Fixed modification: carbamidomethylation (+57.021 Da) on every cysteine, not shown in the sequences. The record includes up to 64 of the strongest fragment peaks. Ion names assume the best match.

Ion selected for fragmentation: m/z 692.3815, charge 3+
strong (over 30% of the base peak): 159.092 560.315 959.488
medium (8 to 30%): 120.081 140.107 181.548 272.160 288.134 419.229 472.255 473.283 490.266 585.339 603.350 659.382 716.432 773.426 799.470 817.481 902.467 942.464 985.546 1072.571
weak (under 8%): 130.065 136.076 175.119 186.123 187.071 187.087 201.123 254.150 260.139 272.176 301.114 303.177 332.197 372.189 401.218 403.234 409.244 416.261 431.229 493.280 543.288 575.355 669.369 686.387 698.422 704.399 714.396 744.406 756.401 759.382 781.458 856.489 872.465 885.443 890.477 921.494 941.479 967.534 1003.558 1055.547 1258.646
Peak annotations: 959.488 -> y9, 159.092 -> immonium W, 560.315 -> y5, 773.426 -> y7, 473.283 -> y4, 1072.571 -> y10, 272.160 -> b2, 817.481 -> b7, 799.470 -> b7-H2O, 603.350 -> b5, 942.464 -> y9-NH3, 659.382 -> y6, 419.229 -> b3, 902.467 -> y8, 288.134 -> int TW, 490.266 -> b4, 985.546 -> b8-H2O, 716.432 -> b6, 120.081 -> immonium F, 585.339 -> b5-H2O, 472.255 -> b4-H2O, 175.119 -> y1, 401.218 -> b3-H2O, 303.177 -> y2, 1003.558 -> b8, 493.280 -> b8-H2O++, 1258.646 -> y11, 332.197 -> int K(prop)F, 301.114 -> int GEN, 260.139 -> int TW-CO, 1055.547 -> y10-NH3, 941.479 -> y9-H2O, 698.422 -> b6-H2O, 575.355 -> a5, 187.071 -> int GE, 885.443 -> y8-NH3, 254.150 -> b2-H2O, 756.401 -> y7-NH3, 403.234 -> int K(prop)FA, 409.244 -> b7++, 416.261 -> y3, 543.288 -> y5-NH3
Call: SK(prop)FALITWIGENVSGLQR
Confidence: fairly confident
Lower-ranked matches: none found
Mods: propionylation on K2 | Cleavages seen: 16 of 17 | Order not fixed by the main ion series: S1-K2

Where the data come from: Organisms in this study: Escherichia coli and Homo sapiens. Conditions of this sample: strain: A549; material: cells; treatment: 4% formaldehyde fixation; dose: 1 mM labeling reagent; time: 30 min labeling; medium: Ham's F-12K with 10% FBS. The enzyme used for digestion was trypsin. How were the spectra acquired? On Orbitrap Eclipse, using HCD.